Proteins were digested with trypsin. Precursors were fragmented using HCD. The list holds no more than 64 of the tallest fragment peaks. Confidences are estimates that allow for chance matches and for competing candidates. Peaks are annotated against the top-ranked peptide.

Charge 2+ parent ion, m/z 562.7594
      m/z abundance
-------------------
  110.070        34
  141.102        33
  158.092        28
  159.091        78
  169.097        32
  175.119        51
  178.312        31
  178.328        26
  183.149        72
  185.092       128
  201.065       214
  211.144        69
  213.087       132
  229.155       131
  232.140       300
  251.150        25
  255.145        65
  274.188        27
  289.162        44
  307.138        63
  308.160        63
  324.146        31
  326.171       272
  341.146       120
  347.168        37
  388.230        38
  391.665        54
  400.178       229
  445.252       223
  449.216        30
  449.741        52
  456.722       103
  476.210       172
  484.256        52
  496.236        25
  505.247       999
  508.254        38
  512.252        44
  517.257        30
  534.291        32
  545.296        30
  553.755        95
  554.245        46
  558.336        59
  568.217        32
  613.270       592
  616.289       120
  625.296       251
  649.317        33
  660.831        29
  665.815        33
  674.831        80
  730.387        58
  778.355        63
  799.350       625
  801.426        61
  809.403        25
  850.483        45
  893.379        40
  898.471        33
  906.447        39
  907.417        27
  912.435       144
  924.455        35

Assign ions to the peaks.
mz,ion
175.119,y1 +R
232.140,y2 +G
347.168,y3 +D
476.210,y4 +E
613.270,y5 +H
307.138,y5(2+)
799.350,y6 +W
400.178,y6(2+)
912.435,y7 +L
456.722,y7(2+)
505.247,y8(2+) +P
213.087,b2 +DP
326.171,b3 +L
512.252,b4 +W
649.317,b5 +H
778.355,b6 +E
893.379,b7 +D
158.092,y1-NH3
391.665,y6-NH3(2+)
308.160,b3-H2O
185.092,a2
484.256,a4
553.755,parent-H2O(2+)
554.245,parent-NH3(2+)
183.149,internal PL-CO
211.144,internal PL
324.146,internal WH
568.217,internal WHED
110.070,imm. H
159.091,imm. W

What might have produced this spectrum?
DPLWHEDGR - 0.99